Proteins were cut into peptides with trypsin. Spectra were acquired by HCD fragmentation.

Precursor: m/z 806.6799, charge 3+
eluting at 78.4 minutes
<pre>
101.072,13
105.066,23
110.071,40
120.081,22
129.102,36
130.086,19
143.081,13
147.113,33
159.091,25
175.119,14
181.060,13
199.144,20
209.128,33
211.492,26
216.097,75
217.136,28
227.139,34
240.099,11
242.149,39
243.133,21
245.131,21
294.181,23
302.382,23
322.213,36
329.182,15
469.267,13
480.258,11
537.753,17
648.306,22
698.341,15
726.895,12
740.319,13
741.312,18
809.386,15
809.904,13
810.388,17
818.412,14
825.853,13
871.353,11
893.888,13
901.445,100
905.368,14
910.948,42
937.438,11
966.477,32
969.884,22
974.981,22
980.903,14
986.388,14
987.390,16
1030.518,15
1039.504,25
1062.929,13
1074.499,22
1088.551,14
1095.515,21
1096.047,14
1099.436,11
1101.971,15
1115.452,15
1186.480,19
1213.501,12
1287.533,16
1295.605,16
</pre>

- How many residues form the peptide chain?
  19 residues in total.

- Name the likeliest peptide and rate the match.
  SQLEC(pam)HSDQNMHQAEEWFK
Estimated confidence: 90%
Other contenders: none found

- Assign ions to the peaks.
  147.11 -> y1; 294.18 -> y2; 480.26 -> y3; 809.39 -> y6; 937.44 -> y7; 1074.50 -> y8; 537.75 -> y8++; 893.89 -> y14++; 980.90 -> y15++; 1101.97 -> y17++; 216.10 -> b2; 329.18 -> b3; 1099.44 -> b9; 1213.50 -> b10; 905.37 -> b15++; 969.88 -> b16++; 1062.93 -> b17++; 129.10 -> y1-H2O; 130.09 -> y1-NH3; 101.07 -> immonium Q; 110.07 -> immonium H; 120.08 -> immonium F; 159.09 -> immonium W

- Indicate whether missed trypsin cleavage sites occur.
  None present.